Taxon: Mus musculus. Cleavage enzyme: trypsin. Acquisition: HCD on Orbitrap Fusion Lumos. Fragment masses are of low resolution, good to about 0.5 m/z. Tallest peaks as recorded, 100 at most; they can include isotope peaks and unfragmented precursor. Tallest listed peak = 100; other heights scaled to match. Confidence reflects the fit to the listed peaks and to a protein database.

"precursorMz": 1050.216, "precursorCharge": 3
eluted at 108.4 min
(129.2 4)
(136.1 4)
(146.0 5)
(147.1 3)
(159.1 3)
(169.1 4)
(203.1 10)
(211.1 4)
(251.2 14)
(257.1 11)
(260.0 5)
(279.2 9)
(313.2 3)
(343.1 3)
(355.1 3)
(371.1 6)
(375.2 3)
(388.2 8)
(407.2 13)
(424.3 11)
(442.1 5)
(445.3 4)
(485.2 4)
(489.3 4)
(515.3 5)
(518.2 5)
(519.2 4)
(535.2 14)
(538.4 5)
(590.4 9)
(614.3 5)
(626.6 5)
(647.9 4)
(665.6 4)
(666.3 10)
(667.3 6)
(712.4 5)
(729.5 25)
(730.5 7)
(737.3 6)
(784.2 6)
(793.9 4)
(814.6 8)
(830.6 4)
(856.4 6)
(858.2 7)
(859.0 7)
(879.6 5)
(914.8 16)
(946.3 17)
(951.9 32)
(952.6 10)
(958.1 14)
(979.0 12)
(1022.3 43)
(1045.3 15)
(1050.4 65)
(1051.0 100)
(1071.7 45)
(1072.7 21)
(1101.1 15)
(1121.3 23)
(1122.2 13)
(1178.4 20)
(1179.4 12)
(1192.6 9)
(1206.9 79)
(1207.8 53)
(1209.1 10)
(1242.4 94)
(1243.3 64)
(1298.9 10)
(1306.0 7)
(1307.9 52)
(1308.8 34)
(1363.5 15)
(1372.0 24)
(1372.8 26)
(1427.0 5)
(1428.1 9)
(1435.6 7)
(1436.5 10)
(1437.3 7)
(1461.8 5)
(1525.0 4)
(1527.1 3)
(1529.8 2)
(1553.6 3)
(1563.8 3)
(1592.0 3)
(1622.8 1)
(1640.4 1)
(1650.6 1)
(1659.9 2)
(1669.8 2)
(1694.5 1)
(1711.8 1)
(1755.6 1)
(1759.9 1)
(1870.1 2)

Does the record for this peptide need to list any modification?
No, there is none to report.

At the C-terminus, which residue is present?
Lysine [K].

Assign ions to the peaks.
489.3 [y4] | 590.4 [y5 +T] | 538.4 [y9 2+] | 729.5 [y12 2+ +PVW] | 814.6 [y14 2+ +GL] | 858.2 [y15 2+ +S] | 914.8 [y16 2+ +L] | 979.0 [y17 2+ +Q] | 1022.3 [y18 2+ +S] | 1071.7 [y19 2+ +V] | 1121.3 [y20 2+ +V] | 1178.4 [y21 2+ +N] | 1206.9 [y22 2+ +G] | 1242.4 [y23 2+ +A] | 1307.9 [y24 2+ +M] | 1372.0 [y25 2+ +Q] | 1435.6 [y26 2+ +Q] | 279.2 [b2 +FM] | 407.2 [b3 +Q] | 535.2 [b4 +Q] | 666.3 [b5 +M] | 737.3 [b6 +A] | 129.2 [y1-H2O] | 1298.9 [y24-H2O 2+] | 1427.0 [y26-H2O 2+] | 518.2 [b4-NH3] | 251.2 [a2] | 159.1 [imm(W)]

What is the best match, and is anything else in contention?
1. FMQQMAGNVVSQLSGLPVWREVTTQLTK [99%]

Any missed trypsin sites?
Missed cleavages: 1; C-terminal to R20.

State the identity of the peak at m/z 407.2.
It is b3 at m/z 407.2: the first 3 residues (FMQ), charge 1+.

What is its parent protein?
Protein tweety homolog 2 (Ttyh2, Q3TH73), residues 173 to 200.

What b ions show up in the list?
b2, b3, b4, b5 and b6.